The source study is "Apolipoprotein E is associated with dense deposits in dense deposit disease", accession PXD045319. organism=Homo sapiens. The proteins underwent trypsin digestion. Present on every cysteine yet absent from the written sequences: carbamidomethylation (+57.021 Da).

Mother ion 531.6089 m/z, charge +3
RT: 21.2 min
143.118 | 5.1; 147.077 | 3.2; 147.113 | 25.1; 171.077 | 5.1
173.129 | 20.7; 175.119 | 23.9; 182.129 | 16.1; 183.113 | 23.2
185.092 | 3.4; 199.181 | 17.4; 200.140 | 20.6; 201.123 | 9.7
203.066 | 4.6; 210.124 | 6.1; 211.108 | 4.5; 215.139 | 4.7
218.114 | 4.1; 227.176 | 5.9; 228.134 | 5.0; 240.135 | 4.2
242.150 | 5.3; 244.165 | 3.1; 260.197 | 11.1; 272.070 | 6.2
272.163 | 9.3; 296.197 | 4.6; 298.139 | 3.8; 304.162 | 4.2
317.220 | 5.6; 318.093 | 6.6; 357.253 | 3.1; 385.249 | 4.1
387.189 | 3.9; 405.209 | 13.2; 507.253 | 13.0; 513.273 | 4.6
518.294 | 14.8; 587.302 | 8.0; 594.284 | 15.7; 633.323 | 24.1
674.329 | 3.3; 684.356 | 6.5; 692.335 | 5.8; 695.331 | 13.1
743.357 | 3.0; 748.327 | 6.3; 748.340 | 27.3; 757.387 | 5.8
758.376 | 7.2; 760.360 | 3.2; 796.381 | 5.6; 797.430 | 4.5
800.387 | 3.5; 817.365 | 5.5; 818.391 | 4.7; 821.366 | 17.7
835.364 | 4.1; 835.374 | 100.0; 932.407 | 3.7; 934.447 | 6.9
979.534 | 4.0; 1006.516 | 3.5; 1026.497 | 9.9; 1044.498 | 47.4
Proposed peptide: SLEKEPLTTSGTSSR (prob. 99%)
Mods: none
Chemical formula: C65H113N19O27
Theoretical neutral mass: 1591.8053 Da
Backbone bonds with an ion: 8 of 14
Neutral mass: 1591.805 Da
Stretches of unproven order: S1-L2, E3-E5, G11-S14
Peaks accounted for: 173.129 (a(2)), 175.119 (y(1)), 183.113 (b(2)-H2O), 201.123 (b(2)), 387.189 (int. EKE), 507.253 (y(5)), 587.302 (b(5)), 594.284 (y(6)), 684.356 (b(6)), 695.331 (y(7)), 796.381 (y(8)), 1006.516 (y(10))
Apparently also in the isolation window: QVSDDLTER (2+), giving 228.134 (b(2)), 304.162 (y(2)), 405.209 (y(3)), 518.294 (y(4)), 633.323 (y(5)), 835.374 (y(7)), 934.447 (y(8))